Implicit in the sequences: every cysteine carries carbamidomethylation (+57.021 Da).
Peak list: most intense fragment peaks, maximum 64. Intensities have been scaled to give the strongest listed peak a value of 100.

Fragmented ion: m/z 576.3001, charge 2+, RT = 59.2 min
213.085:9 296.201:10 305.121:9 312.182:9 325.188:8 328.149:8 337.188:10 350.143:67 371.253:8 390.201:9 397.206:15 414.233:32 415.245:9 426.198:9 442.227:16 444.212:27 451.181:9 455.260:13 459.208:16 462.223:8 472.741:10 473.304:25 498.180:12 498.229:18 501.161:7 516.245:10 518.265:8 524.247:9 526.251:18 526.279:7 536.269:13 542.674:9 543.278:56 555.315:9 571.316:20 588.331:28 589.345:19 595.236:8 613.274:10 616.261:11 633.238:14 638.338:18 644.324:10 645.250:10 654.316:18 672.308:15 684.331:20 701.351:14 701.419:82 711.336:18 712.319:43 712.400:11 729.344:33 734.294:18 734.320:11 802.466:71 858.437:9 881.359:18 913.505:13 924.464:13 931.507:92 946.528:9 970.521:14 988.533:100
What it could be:
  YGETLDNVIK [near certain, 99%]
Calculated monoisotopic mass: 1150.5870 Da; Share of listed intensity explained: 38%; Taxon: Schizosaccharomyces pombe; Measured neutral mass: 1150.586 Da; Residues whose order the peaks leave open: N7-K10
Peaks accounted for:
442.227 int LDNV
451.181 b4
459.208 int ETLD
473.304 y4
571.316 y5-NH3
588.331 y5
701.419 y6
802.466 y7
913.505 y8-H2O
931.507 y8
970.521 y9-H2O
988.533 y9

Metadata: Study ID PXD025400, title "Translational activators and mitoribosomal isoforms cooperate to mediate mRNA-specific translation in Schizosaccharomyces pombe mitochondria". The sample analysed here came from Schizosaccharomyces pombe 927. Recorded for this sample: material: mitochondria; extract: anti-cMyc immunoprecipitate. Protein cleavage by trypsin. The peptides were measured on timsTOF Pro.